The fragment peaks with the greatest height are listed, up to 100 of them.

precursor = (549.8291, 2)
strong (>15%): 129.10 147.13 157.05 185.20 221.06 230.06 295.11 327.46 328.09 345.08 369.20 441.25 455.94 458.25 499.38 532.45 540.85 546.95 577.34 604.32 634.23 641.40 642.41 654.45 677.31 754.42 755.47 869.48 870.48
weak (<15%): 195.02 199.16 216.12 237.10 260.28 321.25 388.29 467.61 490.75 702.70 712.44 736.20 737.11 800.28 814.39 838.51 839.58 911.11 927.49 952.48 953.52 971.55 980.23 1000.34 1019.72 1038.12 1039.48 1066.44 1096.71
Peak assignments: y(1) +K 147.13, y(2) +L 260.28, y(3) +K 388.29, y(6) +PGV 641.40, y(6)^2+ 321.25, y(7) +L 754.42, y(8) +D 869.48, y(9)^2+ +Q 499.38, b(2) +TQ 230.06, b(3) +D 345.08, b(4) +L 458.25, b(8) 839.58, b(9) +L 952.48, y(1)-H2O 129.10, b(3)-NH3 328.09, b(4)-NH3 441.25, precursor-H2O^2+ 540.85, y(6) 13C 642.41, y(8) 13C 870.48, b(9) 13C 953.52
Top candidate: TQDLPGVKLK (0.99)
Calculated monoisotopic mass: 1097.6445 Da
Error: -0.7 ppm
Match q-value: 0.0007
Protein's organism: Mus musculus
Measured neutral mass: 1097.644 Da

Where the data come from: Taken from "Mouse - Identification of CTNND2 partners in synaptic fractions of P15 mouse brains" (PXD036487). Species sampled: Mus musculus. enzyme=trypsin. MS/MS on Orbitrap Fusion, fragmentation by HCD. Low-resolution MS/MS; allow 0.5 m/z on fragment masses.